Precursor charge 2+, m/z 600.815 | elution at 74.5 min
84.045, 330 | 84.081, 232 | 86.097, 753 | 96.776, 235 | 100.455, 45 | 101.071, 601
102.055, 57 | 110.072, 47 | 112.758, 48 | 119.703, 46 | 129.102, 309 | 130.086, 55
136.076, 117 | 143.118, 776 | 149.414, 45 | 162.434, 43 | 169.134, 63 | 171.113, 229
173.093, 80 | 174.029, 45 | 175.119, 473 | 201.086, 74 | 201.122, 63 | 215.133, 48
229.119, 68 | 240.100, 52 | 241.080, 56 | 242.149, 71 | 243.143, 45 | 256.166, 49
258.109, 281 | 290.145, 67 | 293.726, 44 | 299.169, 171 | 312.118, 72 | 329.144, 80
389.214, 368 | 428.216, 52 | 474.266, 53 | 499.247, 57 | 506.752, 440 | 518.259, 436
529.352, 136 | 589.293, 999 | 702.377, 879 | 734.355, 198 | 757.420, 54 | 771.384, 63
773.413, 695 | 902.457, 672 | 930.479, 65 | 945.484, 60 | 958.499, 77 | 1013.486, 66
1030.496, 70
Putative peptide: GLQEALAEVDR
Reliability: very strong
Protein match: Probable flavodoxin 2 (ykuP, O34589); Organism: Bacillus subtilis; Order not shown by the fragments: G1-L2
Peak annotations: [(175.12, "y1"), (290.15, "y2"), (389.21, "y3"), (518.26, "y4"), (589.29, "y5"), (702.38, "y6"), (773.41, "y7"), (902.46, "y8"), (171.11, "b2"), (299.17, "b3"), (428.22, "b4"), (499.25, "b5"), (1013.49, "y9-NH3"), (506.75, "y9-H2O²⁺"), (143.12, "a2"), (173.09, "int. EA-CO"), (201.09, "int. EA"), (201.12, "int. EV-CO"), (229.12, "int. EV"), (242.15, "int. LQ"), (256.17, "int. ALA"), (258.11, "int. QE"), (329.14, "int. QEA"), (84.05, "imm. E-H2O"), (86.10, "imm. L/I"), (101.07, "imm. Q"), (102.06, "imm. E")]

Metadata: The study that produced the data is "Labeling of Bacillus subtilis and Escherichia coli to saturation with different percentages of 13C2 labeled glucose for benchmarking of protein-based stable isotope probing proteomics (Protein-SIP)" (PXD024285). Organisms in this study: Escherichia coli and Bacillus subtilis subsp. subtilis 6051-HGW. Benchmark for protein-based stable isotope probing: Escherichia coli and Bacillus subtilis pure cultures were grown to saturation labeling with glucose in which 0 to 10% was replaced by single-carbon labeled 13C2 glucose (eight levels, triplicate cultures). Proteomes were measured to test algorithms estimating 13C content of peptides. Protein cleavage by trypsin. Spectra were recorded on Q Exactive Plus using HCD fragmentation.